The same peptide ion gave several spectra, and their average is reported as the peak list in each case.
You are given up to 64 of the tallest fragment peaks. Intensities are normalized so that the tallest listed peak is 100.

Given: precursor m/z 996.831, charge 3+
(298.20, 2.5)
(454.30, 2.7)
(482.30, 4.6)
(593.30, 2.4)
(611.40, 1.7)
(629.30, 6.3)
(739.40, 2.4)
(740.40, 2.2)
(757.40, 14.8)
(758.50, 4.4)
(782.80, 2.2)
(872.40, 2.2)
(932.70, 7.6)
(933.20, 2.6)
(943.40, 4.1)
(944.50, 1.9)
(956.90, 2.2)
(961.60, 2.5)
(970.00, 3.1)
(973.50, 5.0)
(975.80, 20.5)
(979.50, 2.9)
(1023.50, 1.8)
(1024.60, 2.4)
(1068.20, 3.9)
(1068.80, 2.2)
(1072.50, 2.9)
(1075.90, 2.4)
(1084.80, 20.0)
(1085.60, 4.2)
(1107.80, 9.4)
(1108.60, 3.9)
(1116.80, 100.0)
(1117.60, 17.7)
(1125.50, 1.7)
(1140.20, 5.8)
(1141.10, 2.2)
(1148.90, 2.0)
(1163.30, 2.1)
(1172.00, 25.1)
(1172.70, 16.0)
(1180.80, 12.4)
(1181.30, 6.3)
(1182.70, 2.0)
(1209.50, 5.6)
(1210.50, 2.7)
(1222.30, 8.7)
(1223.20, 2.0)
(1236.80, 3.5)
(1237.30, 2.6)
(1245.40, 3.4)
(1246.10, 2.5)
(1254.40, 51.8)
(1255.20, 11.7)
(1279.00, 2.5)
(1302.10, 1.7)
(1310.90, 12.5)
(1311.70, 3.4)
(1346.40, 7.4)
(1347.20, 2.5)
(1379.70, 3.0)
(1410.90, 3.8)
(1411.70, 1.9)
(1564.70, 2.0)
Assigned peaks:
- b3, 298.20
- b5, 482.30
- b6, 629.30
- b7-H2O, 739.40
- b7, 757.40
- b7 M+1, 758.50
- y14++, 782.80
- y7, 872.40
- y8, 943.40
- y8 M+1, 944.50
- y19++, 1024.60
- y20++, 1068.20
- y9, 1072.50
- y21-H2O++, 1107.80
- y21++, 1116.80
- b11, 1125.50
- y22-NH3++ or y22-H2O++, 1172.00
- y22++, 1180.80
- y10, 1209.50
- y10 M+1, 1210.50
- y23++, 1254.40
- y24++, 1310.90
- y25++, 1346.40
- y12, 1379.70
- y26++, 1410.90
- y14, 1564.70
Interpretation: APEALFQPSALGLENAGIHEATYNSIM(ox)K [99%]
Modified residues: oxidation on M27 | Calculated mass: 2987.4699 Da | Protein match: Actin (act1, P10989)

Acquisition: Species: Schizosaccharomyces pombe. Fragment ions were generated by CID. Fragment masses are of low resolution, good to about 0.5 m/z.